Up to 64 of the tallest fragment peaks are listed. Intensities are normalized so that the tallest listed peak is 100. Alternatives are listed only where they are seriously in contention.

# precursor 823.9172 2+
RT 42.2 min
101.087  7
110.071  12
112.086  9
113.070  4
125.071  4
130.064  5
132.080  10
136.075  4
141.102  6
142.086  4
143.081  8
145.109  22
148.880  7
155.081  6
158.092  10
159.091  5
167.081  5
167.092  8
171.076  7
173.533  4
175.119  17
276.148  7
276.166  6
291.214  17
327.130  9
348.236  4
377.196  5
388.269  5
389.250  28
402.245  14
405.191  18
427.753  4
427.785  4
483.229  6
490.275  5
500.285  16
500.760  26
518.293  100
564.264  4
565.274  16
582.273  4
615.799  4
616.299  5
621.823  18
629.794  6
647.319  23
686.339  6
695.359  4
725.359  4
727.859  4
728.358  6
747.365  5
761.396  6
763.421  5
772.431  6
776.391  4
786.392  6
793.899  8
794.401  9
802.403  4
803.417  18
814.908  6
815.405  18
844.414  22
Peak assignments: immonium R-NH3 112.086 | tag ion 145.109 | internal PG 155.081 | y1-NH3 158.092 | y1 175.119 | b1 276.148 | y2 276.166 | internal PGGN[Deamidated] 327.130 | a2 377.196 | y3 389.250 | b2 405.191 | a3 490.275 | y4-H2O 500.285 | y9++ 500.760 | y4 518.293 | b9++ 565.274 | y11++ 621.823 | b10++ 629.794 | b4 647.319 | b11++ 686.339 | b12-H2O++ 727.859 | b12-H2O++ isotope 728.358 | y7 747.365 | b5-NH3 786.392 | b5 803.417 | parent-H2O++ 814.908 | parent-NH3++ 815.405 | y8 844.414
Rank 1: [iTRAQ4plex]-MELERPGGN[Deamidated]EITR
Estimated confidence: secure, 99%
Mods: an iTRAQ 4-plex tag on the N-terminus and deamidation on N9
Elemental formula: C65[13C]3H115N20[15N]O24S
Precursor mass error: -1.0 ppm
Backbone bonds with an ion: 9 of 12
Protein: Fibrinogen alpha chain (FGA, P02671)
Protein positions: 259-271
Species: Homo sapiens
Measured neutral mass: 1645.820 Da

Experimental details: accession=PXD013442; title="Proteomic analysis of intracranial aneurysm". This sample is of Homo sapiens origin. Sample details: material: brain vessel tissue; groups in itraq mix: control and three intracranial aneurysm subgroups (pooled). Proteins were proteolysed with trypsin. Note that the data were acquired on LTQ Orbitrap with HCD fragmentation.